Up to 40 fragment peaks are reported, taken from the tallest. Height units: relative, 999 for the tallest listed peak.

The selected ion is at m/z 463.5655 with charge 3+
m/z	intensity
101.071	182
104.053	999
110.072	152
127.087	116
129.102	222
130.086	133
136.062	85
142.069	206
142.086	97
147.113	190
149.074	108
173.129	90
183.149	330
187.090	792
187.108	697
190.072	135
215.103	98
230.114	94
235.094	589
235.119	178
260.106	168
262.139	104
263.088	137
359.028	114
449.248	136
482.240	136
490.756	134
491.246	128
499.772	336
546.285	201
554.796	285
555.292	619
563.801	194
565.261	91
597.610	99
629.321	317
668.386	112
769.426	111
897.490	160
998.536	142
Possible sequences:
* MMQTGATHRIDK: 99%
Mods: none
Share of listed intensity explained: 58%
From protein: Elongation factor 4 (lepA, B8H2Z7)
Interpreted peaks:
147.113  y1
262.139  y2
668.386  y5
769.426  y6
897.490  y8
449.248  y8++
998.536  y9
499.772  y9++
563.801  y10++
629.321  y11++
263.088  b2
129.102  y1-H2O
130.086  y1-NH3
554.796  y10-H2O++
555.292  y10-NH3++
235.094  a2
230.114  int. QT
260.106  int. MQ
101.071  imm Q
104.053  imm M
110.072  imm H

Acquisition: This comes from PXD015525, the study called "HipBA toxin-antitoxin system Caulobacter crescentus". Biological source: Caulobacter vibrioides NA1000. The proteins were cleaved with trypsin. Instrument: Q Exactive (fragmentation by HCD).